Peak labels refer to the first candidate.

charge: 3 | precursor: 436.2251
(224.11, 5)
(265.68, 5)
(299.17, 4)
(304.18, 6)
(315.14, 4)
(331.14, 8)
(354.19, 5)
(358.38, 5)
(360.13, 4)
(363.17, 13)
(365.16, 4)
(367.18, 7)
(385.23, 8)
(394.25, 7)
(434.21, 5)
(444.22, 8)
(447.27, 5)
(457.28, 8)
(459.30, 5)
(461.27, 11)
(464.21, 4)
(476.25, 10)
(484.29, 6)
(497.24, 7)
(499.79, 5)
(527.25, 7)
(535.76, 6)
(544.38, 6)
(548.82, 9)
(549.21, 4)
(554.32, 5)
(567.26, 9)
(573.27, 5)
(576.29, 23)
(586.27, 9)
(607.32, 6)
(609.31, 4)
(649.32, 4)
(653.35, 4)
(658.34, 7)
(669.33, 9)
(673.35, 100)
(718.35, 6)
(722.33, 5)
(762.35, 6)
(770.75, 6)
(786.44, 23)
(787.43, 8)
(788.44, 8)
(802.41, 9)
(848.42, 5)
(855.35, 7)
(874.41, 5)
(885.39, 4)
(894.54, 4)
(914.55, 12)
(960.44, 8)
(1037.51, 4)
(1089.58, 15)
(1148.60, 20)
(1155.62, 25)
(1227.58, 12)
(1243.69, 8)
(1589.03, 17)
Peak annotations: 461.27 is y(4)+, 576.29 is y(5)+, 673.35 is y(6)+, 786.44 is y(7)+, 1148.60 is y(10)+, 960.44 is b(9)+, 363.17 is int. SM(ox)K, 434.21 is int. ASM(ox)K, 476.25 is int. SM(ox)KL
Proposed peptide: SASM(ox)KLPDNTVK 0.99
Mods: oxidation on M4
Calculated monoisotopic mass: 1305.6599 Da
Mass error: -4.9 ppm
Intensity explained: 36%
Bond coverage: 6 of 11
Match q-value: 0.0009
Protein: Ladinin-1 (LAD1, O00515)
Taxon: Homo sapiens
Neutral mass: 1305.653 Da
Residues whose order the peaks leave open: S1-A2, S3-K5, T10-K12

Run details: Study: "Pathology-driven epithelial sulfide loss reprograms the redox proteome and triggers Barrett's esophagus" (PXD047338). This sample is of Homo sapiens origin. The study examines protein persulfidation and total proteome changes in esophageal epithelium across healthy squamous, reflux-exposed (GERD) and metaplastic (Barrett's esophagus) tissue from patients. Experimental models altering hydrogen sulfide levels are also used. Experimental condition: material: esophageal biopsy. Protein cleavage by trypsin. Acquired on timsTOF Pro 2.